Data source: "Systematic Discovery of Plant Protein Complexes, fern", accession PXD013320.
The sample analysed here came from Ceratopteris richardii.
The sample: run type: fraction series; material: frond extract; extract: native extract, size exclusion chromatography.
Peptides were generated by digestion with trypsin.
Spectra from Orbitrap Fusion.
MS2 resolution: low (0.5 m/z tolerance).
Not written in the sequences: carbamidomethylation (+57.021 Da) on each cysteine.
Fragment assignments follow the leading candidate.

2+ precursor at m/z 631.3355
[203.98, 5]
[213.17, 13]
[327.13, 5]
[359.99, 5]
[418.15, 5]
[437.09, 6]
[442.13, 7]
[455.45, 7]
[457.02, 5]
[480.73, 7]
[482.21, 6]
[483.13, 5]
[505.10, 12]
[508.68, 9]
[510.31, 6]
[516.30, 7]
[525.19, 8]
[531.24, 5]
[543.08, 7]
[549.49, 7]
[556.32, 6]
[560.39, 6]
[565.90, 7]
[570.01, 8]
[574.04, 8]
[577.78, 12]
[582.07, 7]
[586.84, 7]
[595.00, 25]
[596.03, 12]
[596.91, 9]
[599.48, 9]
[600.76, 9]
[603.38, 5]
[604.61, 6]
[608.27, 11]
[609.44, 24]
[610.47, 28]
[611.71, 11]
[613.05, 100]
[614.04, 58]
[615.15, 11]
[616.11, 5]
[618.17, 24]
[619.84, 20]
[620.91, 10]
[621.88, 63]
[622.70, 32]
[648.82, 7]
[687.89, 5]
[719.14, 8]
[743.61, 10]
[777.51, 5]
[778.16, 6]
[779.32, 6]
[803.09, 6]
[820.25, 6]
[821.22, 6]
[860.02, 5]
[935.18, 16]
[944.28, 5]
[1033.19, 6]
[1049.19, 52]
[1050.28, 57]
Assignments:
203.98: y2
418.15: y4
505.10: y5
618.17: y6
719.14: y7
820.25: y8
935.18: y9
1049.19: y10
213.17: b2
327.13: b3
442.13: b4
543.08: b5
525.19: b5-H2O or y10²⁺
621.88: p-H2O²⁺
Proposed peptide: IVNDTTLSVDGK (prob. 0.99)
Formula: C53H92N14O21
Precursor error: +0.2 ppm
Share of listed intensity explained: 26%
Cleavages seen: 8 of 11
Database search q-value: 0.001
Protein match: Glyceraldehyde-3-phosphate dehydrogenase (KP509_32G068400, A0A8T2QUK8)
Position in protein: 128-139
Species: Ceratopteris richardii